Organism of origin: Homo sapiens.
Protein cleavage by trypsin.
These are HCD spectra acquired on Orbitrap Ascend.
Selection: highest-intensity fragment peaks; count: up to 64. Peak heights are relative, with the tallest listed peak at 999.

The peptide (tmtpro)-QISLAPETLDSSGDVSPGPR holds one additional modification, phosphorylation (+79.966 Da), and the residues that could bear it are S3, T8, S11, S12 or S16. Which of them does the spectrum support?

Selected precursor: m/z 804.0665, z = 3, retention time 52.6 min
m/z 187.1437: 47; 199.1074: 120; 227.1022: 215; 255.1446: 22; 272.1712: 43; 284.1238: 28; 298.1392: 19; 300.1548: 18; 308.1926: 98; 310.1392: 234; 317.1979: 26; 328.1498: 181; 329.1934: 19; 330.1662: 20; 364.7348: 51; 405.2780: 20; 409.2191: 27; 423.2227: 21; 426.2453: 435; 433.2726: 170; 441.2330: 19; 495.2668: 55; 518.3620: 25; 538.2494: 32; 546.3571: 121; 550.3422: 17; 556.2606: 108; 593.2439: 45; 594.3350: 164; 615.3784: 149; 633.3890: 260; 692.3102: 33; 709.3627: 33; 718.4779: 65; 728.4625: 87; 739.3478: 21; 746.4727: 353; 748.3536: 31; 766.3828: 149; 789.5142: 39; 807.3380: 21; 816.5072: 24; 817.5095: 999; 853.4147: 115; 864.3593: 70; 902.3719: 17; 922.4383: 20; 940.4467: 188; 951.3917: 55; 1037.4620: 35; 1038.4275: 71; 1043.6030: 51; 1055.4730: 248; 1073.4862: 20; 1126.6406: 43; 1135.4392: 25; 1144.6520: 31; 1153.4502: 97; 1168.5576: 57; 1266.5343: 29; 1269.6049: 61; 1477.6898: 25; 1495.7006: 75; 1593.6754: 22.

The modification lies on S16, hence (tmtpro)-QISLAPETLDSSGDVS(ph)PGPR. The site that agrees with y5 at 593.2439, y6 at 692.3102 and y8 at 864.3593 is S16 and not S12. Ion evidence (y5 at 593.2439, y8 at 864.3593 and y9 at 951.3917) fits S16, not S11. S16 accounts for y8 at 864.3593, y10 at 1038.4275 and y11 at 1153.4502, which T8 cannot do.

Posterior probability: 99%
What each peak is:
- int PE-CO, 199.1074
- int PE, 227.1022
- y2-NH3, 255.1446
- y2, 272.1712
- int APE, 298.1392
- int PET-H2O, 310.1392
- int PET, 328.1498
- y3, 329.1934
- int TLD, 330.1662
- a1, 405.2780
- y4-NH3, 409.2191
- y4, 426.2453
- b1, 433.2726
- int PETL, 441.2330
- y5-H3PO4, 495.2668
- a2, 518.3620
- b2, 546.3571
- int PETLD, 556.2606
- y5, 593.2439
- y6-H3PO4, 594.3350
- b3-H2O, 615.3784
- b3, 633.3890
- y6, 692.3102
- y7-H3PO4, 709.3627
- a4, 718.4779
- b4-H2O, 728.4625
- b4, 746.4727
- y15-H3PO4^2, 748.3536
- y8-H3PO4, 766.3828
- a5, 789.5142
- y7, 807.3380
- b5, 817.5095
- y9-H3PO4, 853.4147
- y8, 864.3593
- y10-H3PO4, 940.4467
- y9, 951.3917
- y10, 1038.4275
- b7, 1043.6030
- y11-H3PO4, 1055.4730
- b8-H2O, 1126.6406
- y11-H2O, 1135.4392
- b8, 1144.6520
- y11, 1153.4502
- y12-H3PO4, 1168.5576
- y12, 1266.5343
- y13-H3PO4, 1269.6049
- y15-H3PO4, 1495.7006
- y15, 1593.6754